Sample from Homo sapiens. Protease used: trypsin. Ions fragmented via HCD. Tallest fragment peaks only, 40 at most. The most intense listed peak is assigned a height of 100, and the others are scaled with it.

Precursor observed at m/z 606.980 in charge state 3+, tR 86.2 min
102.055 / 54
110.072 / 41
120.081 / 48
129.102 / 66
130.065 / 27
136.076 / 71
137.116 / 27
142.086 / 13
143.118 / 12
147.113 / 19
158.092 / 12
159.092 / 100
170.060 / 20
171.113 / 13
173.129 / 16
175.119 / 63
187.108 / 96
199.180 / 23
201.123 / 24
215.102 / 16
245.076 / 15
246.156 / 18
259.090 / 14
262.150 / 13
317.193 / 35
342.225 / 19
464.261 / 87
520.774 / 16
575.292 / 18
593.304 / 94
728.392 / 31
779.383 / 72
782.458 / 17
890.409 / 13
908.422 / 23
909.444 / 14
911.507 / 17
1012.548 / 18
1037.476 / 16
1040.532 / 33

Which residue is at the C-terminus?
R, that is, arginine.

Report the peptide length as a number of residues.
Its length is 15 residues.

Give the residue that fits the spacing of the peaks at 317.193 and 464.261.
The separation is 147.068, consistent with phenylalanine (F) at residue mass 147.068.

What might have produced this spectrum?
GKRLPTEEEWEFAAR [99%]

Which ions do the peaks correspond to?
159.09 is immonium W, 593.30 is y5, 464.26 is y4, 779.38 is y6, 175.12 is y1, 102.06 is immonium E, 120.08 is immonium F, 317.19 is y3, 1040.53 is b9, 908.42 is y7, 342.23 is b3, 1012.55 is a9, 575.29 is y5-H2O, 246.16 is y2, 782.46 is b7, 520.77 is b9^2, 1037.48 is y8, 259.09 is int(EE), 890.41 is y7-H2O, 158.09 is y1-NH3